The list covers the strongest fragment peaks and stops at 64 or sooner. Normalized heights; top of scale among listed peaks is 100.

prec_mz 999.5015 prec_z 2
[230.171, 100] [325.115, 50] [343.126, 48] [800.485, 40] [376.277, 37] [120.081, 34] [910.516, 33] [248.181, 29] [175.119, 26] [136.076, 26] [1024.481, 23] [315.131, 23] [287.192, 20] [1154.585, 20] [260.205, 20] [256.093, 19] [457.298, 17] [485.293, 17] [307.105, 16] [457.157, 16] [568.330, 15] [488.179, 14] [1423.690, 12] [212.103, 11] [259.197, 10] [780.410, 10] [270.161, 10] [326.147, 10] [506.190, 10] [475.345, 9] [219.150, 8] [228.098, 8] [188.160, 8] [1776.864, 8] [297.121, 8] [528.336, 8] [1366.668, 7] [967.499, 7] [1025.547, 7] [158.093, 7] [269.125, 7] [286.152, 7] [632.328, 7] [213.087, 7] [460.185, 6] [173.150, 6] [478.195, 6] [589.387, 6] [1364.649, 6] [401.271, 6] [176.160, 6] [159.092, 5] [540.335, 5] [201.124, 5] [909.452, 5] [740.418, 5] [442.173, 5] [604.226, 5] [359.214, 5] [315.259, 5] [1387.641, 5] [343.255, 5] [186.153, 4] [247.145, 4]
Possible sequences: {"[+229.1629]-GPTM[+15.9949]PDEDFFSLIQR": "99%"}
Formula: C86[13C]4H137N20[15N]O28S
Monoisotopic mass: 1996.9767 Da
Error: +5.9 ppm
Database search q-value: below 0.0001
Measured neutral mass: 1996.988 Da
Order not shown by the fragments: P2-T3, P5-D6, F9-Q14
Peak labels:
175.119  y1
910.516  y7
1025.547  y8
1154.585  y9
1366.668  y11
287.192  b1
485.293  b3
632.328  b4
158.093  y1-NH3
286.152  y2-NH3
568.330  b4-CH4SO
780.410  b6-CH4SO
909.452  b7-CH4SO
1024.481  b8-CH4SO
259.197  a1
457.298  a3
967.499  prec-CH4SO++
457.157  int. PDED
604.226  int. PDEDF
120.081  imm. F
230.171  intact tag

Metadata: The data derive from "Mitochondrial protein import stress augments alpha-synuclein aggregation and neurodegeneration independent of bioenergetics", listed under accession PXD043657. Taxonomy: Mus musculus. Recorded for this sample: material: spinal cord, Triton X-100 insoluble fraction; extract: 0.5% Triton X-100 insoluble fraction. enzyme=trypsin. Instrument | Orbitrap Fusion Lumos.